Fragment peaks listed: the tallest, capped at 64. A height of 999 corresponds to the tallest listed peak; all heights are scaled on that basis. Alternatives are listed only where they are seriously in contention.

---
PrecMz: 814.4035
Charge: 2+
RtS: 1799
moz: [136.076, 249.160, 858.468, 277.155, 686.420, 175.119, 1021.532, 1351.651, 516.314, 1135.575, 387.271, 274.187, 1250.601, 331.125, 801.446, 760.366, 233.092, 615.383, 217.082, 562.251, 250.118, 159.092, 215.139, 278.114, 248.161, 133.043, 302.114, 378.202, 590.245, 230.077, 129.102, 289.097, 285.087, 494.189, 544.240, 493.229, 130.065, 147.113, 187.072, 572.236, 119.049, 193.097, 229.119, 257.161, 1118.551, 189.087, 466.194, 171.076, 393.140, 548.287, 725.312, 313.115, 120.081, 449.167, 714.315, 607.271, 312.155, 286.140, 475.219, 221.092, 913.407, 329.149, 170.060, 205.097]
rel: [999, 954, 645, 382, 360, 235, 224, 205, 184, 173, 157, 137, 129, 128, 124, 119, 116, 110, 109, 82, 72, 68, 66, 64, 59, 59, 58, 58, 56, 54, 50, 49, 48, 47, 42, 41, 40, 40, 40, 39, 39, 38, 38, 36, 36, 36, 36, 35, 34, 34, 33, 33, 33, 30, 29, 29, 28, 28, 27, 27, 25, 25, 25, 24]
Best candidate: YLTDNYGDAVEIVR
Probability: 99%
Chemical formula: C72H110N18O25
Share of listed intensity explained: 83%
Cleavages seen: 12 of 13
Order not shown by the fragments: Y1-L2
Peak assignments: imm. Y 136.076, y1 175.119, DA internal 187.072, TD-CO internal 189.087, YG-CO internal 193.097, LT internal 215.139, TD internal 217.082, YG internal 221.092, VE internal 229.119, DN internal 230.077, a2 249.160, NY-CO internal 250.118, y2-NH3 257.161, y2 274.187, b2 277.155, NY internal 278.114, DAV internal 286.140, TDN-H2O internal 313.115, TDN internal 331.125, b3 378.202, y3 387.271, DNY internal 393.140, b4-H2O 475.219, b4 493.229, TDNY internal 494.189, y4 516.314, b5-NH3 590.245, b5 607.271, y5 615.383, y6 686.420, y7 801.446, y8 858.468, y9 1021.532, y10-NH3 1118.551, y10 1135.575, y11 1250.601, y12 1351.651

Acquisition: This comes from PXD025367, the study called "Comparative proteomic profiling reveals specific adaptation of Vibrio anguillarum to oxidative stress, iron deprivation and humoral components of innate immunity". The sample is from Vibrio anguillarum. Cultures in LB with 2% salt (LBs20) at 25°C harvested at several OD600 values or grown in M9va with salmon serum; pellet and secretome separated, bead homogenization, TCA precipitation, trypsin digestion, nanoLC-MS/MS on Ultimate 3000 with Q Exactive. The proteins were cleaved with trypsin. The measurements used Q Exactive as the mass spectrometer and HCD for fragmentation.